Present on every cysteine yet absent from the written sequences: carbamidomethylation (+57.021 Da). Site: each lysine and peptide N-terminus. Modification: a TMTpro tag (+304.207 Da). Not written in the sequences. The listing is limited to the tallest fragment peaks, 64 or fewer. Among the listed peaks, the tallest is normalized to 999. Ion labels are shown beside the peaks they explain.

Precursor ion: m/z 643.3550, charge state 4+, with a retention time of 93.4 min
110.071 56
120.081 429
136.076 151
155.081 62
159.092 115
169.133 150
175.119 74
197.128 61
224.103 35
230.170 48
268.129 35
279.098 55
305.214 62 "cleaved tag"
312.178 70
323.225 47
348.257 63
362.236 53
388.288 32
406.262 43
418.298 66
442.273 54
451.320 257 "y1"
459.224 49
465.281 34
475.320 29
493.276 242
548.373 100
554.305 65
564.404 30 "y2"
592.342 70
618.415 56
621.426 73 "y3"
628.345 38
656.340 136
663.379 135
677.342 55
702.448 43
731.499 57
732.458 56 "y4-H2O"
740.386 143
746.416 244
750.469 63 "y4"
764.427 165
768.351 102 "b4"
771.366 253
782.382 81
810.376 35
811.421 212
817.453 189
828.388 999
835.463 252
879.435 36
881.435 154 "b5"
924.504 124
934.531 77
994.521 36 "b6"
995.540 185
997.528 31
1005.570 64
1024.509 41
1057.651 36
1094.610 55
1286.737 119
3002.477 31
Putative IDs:
1. DTSCLLQTELQQVEGLK - 90%
Mods: only the fixed ones
Formula: C98[13C]14H190N24[15N]4O37S
Calculated mass: 2569.3918 Da
Precursor error: -0.4 ppm
Share of listed intensity explained: 12%
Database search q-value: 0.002
Protein match: RUN and FYVE domain-containing protein 1 (Rufy1, F1LR42)
Position in protein: 573-589
Observed mass: 2569.391 Da

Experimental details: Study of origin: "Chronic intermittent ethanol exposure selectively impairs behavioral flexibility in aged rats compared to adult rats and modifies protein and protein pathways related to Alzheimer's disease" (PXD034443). The sample is from Rattus norvegicus. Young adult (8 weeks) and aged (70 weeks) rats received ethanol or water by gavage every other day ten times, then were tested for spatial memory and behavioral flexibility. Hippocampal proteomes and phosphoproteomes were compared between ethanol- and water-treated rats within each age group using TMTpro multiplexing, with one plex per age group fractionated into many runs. Proteins were subjected to digestion with trypsin. Instrument used: Q Exactive HF.